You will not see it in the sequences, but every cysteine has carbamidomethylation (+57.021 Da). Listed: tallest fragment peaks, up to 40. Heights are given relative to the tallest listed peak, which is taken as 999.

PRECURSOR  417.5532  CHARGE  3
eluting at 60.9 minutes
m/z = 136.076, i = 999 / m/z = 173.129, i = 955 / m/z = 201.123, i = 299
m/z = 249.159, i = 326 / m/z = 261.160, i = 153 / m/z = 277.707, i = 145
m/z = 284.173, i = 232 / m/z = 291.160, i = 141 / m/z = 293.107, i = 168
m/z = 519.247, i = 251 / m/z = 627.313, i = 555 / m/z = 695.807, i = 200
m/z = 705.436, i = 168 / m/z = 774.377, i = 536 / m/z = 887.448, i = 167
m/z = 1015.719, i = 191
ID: LYSLFN(deam)DIHK
Match confidence: 85%
Modified residues: deamidation on N6 | Elemental formula: C59H87N13O17 | Source protein: CCN family member 1 (Ccn1, P18406) | Residues: 367-376 | Species: Mus musculus | Precursor neutral mass: 1249.638 Da
Ion assignments:
| m/z | ion |
|---|---|
| 136.076 | immonium Y |
| 173.129 | internal-SL-CO |
| 201.123 | internal-SL |
| 249.159 | a2 |
| 261.160 | internal-LF |
| 284.173 | y2 |
| 627.313 | y5 |
| 774.377 | y6 |
| 887.448 | y7 |

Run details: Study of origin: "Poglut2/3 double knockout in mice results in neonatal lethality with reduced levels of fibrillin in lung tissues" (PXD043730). In terms of species, the sample is from Mus musculus. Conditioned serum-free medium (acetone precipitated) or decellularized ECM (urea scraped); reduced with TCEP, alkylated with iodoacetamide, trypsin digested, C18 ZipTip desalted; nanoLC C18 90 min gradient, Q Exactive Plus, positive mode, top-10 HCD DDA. The peptides come from proteins digested with trypsin. Acquired with HCD fragmentation.